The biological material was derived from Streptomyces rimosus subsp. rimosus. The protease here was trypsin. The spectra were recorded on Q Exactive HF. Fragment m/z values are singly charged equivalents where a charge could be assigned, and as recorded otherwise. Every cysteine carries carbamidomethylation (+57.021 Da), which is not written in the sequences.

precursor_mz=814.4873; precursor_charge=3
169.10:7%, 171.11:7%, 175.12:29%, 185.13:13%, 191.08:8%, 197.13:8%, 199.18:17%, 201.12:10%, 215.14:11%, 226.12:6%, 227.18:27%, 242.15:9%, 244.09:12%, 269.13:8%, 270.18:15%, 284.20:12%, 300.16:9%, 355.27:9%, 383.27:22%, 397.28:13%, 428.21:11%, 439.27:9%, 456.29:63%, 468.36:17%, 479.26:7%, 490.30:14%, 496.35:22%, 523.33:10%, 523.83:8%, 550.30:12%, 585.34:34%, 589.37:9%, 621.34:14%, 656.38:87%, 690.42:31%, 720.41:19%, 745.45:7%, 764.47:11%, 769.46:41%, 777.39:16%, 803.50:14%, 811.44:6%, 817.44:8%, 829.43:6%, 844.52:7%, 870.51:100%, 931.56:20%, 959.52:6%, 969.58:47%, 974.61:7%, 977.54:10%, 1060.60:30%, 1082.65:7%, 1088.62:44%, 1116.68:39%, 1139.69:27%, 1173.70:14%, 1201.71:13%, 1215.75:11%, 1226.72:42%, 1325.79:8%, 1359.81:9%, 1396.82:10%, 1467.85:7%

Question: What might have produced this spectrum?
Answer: {"LLVGLPGNPLAAVSGLVTLAEPALR": "near certain"}

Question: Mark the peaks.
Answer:
169.10	int(PA)
171.11	int(GL)
175.12	y1
185.13	int(LA)
197.13	int(TL-H2O)
199.18	a2
201.12	int(VT)
215.14	int(TL)
227.18	b2
242.15	int(AAV)
269.13	int(PGN)
270.18	int(LVG)
355.27	a4
383.27	b4
439.27	y4-NH3
456.29	y4
468.36	a5
479.26	int(PGNPL)
496.35	b5
550.30	int(PGNPLA)
585.34	y5
656.38	y6
764.47	b8
769.46	y7
870.51	y8
969.58	y9
974.61	b10
1082.65	y10
1116.68	b12
1139.69	y11
1215.75	b13
1226.72	y12
1325.79	y13
1359.81	b15
1396.82	y14
1467.85	y15